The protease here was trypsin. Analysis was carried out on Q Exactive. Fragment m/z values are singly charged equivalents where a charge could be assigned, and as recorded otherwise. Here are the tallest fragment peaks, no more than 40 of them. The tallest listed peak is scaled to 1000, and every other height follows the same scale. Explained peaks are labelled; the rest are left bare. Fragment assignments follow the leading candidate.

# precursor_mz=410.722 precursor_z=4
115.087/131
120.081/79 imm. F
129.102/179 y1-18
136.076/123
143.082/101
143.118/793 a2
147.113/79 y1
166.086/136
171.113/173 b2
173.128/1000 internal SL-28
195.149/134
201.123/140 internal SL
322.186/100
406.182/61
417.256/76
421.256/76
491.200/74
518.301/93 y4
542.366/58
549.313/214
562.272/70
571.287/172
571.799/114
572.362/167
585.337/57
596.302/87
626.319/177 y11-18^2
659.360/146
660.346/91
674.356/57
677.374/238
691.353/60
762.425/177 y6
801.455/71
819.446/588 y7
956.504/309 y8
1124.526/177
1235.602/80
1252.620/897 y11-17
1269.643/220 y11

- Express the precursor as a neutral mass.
  With 1.00728 as the proton mass, (m/z − 1.00728) × 4 = 1638.859 Da.

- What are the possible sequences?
  #1 AVSLQGQHGPFQSRK [near certain, 99%]

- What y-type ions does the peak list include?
  y1, y4, y6, y7, y8 and y11.

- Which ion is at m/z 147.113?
  m/z 147.113 is assigned as y1, that is, the last residue (K), charge 1+.

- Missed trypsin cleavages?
  1, after R14.